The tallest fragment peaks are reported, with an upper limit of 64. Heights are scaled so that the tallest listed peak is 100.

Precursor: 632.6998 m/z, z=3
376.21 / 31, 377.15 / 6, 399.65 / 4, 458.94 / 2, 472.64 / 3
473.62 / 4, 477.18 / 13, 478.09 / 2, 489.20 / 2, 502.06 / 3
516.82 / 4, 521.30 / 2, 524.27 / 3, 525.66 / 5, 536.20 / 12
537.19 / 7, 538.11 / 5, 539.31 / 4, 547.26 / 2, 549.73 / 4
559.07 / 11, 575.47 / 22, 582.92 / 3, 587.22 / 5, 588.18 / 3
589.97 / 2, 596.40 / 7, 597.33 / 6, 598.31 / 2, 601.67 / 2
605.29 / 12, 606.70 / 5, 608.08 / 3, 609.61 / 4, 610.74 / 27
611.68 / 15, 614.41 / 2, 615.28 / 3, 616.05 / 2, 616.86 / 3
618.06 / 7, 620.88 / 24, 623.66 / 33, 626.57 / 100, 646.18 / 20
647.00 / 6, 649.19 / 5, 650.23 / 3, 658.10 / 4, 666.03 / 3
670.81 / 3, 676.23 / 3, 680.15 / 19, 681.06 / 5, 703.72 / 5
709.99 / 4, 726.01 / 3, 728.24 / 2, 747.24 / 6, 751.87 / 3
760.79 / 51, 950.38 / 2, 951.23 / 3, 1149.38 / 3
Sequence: [+229.1629]-FSLSDGTLVAAQTK[+229.1629] (near certain)
PTMs: a TMT 6/10/11-plex tag on the N-terminus and a TMT 6/10/11-plex tag on K14; Molecular formula: C79[13C]8H144N18[15N]2O26; Calculated monoisotopic mass: 1895.0770 Da; Precursor error: +0.3 ppm; Backbone bonds with an ion: 7 of 13; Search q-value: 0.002; Taxon: Mus musculus; Residues the ladder does not order: F1-S4, G6-V9
Peak annotations:
376.21	y1
477.18	y2
605.29	y3
559.07	y9^2+
616.86	y10^2+
575.47	b9^2+
610.74	b10^2+
646.18	b11^2+
760.79	b13^2+ or y13^2+
626.57	precursor-18^3+
478.09	y2 isotope

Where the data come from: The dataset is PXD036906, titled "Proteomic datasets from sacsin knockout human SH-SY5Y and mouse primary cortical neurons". The sample material stems from Mus musculus. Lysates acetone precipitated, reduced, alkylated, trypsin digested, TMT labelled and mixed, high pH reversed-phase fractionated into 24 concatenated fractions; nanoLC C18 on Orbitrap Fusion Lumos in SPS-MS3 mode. The sample was digested using trypsin. The technique used to fragment the peptides was CID. Fragment masses are of low resolution, good to about 0.5 m/z.